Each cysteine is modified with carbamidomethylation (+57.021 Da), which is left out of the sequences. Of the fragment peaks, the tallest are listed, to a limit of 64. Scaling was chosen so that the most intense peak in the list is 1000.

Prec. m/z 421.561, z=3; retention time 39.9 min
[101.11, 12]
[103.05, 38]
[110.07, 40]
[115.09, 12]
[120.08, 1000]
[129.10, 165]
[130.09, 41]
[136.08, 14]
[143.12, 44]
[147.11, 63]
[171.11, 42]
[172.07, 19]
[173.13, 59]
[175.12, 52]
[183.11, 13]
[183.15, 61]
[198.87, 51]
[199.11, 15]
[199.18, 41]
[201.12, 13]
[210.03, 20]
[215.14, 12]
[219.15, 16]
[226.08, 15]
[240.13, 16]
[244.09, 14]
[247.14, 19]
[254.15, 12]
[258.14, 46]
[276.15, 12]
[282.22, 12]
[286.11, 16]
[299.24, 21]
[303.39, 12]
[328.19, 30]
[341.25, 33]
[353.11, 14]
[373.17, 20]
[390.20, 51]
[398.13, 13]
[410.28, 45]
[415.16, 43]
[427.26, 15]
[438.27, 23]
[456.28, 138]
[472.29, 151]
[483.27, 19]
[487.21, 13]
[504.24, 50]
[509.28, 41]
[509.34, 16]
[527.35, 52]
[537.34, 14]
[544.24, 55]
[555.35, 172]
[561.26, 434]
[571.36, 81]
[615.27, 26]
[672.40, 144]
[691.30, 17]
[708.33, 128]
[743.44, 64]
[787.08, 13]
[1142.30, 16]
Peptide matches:
  KVLDVFGNNEK [firm]
Formula: C56H91N15O18 | Calculated monoisotopic mass: 1261.6667 Da | Intensity explained: 69% | Cleavages seen: 8 of 10
Ions assigned: a1+ 101.11, imm. F 120.08, y1-H2O+ 129.10, y1-NH3+ 130.09, y1+ 147.11, internal-GN 172.07, internal-VF-CO 219.15, internal-NE-H2O 226.08, internal-NE 244.09, internal-VF 247.14, y2-H2O+ 258.14, y2+ 276.15, internal-GNN 286.11, internal-VLD 328.19, b3+ 341.25, y3-NH3+ 373.17, y3+ 390.20, internal-GNNE 415.16, internal-VLDV 427.26, b4-H2O+ 438.27, b4+ 456.28, y4-NH3+ 487.21, y4+ 504.24, a5+ 527.35, b5-H2O+ 537.34, y5-NH3+ 544.24, b5+ 555.35, y5+ 561.26, y6-NH3+ 691.30, y6+ 708.33

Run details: Source organism: Schistosoma mansoni. Sample details: material: esophageal fragment of adult worm; time: adult, 45 days after mouse infection. The protease used was trypsin. The instrument used was Q Exactive HF.